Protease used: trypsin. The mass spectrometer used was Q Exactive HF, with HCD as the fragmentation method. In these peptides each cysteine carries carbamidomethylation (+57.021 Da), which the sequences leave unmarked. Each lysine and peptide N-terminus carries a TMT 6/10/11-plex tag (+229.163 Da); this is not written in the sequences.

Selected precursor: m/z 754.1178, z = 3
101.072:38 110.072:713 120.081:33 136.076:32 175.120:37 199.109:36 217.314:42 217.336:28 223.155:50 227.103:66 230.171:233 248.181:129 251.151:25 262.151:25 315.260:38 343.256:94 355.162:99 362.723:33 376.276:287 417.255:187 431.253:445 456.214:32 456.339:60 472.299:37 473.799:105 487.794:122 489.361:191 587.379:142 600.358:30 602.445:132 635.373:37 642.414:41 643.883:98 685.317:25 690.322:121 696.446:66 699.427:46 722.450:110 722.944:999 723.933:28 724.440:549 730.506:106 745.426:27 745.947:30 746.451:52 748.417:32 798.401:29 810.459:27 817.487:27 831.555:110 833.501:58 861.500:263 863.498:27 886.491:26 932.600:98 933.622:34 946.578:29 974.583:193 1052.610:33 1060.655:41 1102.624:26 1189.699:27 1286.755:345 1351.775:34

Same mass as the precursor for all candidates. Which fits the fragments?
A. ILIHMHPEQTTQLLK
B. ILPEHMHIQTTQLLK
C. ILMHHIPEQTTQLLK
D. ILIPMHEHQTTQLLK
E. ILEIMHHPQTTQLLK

C. Series b and y, matched ions: 15 for A, 11 for B, 20 for C, 10 for D and 10 for E.

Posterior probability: 0.99
Fragment ions: 110.072 [imm. H], 724.440 [b4], 431.253 [b5^2], 1286.755 [y9], 376.276 [y1], 861.500 [b5], 230.171 [tag ion], 974.583 [b6], 489.361 [y2], 587.379 [b3], 602.445 [y3], 487.794 [b6^2], 831.555 [y5], 730.506 [y4], 355.162 [int. PEQ], 643.883 [y9^2], 932.600 [y6], 343.256 [b1], 227.103 [int. PE], 696.446 [a4], 456.339 [b2], 833.501 [a5], 223.155 [int. HI-CO], 1060.655 [y7], 101.072 [imm. Q], 315.260 [a1], 635.373 [y9-NH3^2], 199.109 [int. PE-CO], 362.723 [b4^2], 1189.699 [y8], 886.491 [b13^2], 251.151 [int. HI], 685.317 [int. PEQTTQ]